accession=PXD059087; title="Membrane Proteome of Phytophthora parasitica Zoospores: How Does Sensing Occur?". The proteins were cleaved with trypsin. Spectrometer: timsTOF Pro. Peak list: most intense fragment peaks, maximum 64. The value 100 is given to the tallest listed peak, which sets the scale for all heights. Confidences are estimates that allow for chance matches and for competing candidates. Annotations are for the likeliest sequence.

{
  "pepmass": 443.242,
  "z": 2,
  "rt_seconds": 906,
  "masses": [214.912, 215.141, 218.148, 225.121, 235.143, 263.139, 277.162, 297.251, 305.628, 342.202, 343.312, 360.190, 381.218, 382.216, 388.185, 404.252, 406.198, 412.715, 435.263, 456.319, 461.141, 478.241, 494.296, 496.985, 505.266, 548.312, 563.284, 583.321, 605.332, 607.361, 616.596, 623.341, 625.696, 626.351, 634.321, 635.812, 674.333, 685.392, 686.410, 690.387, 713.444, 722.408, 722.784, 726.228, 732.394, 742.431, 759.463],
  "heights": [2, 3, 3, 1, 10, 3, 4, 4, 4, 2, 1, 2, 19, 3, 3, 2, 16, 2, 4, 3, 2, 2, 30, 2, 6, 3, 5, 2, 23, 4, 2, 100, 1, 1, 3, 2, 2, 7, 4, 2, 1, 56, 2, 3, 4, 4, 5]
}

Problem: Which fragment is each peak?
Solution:
218.148  y(2)
235.143  a(2)
263.139  b(2)
342.202  internal VEL
381.218  y(3)
388.185  internal ELY-H2O
406.198  internal ELY
494.296  y(4)
505.266  b(4)
605.332  y(5)-H2O
623.341  y(5)
722.408  y(6)

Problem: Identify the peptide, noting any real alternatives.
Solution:
  YVELYAK, probability 99%

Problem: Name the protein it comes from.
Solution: Cytochrome c peroxidase, mitochondrial (L914_04107, W2JJN3), residues 296 to 302 (not unique: other genes encoding it, 1).

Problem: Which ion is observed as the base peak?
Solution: m/z 623.341 is y(5): the last 5 residues (ELYAK), charge 1+.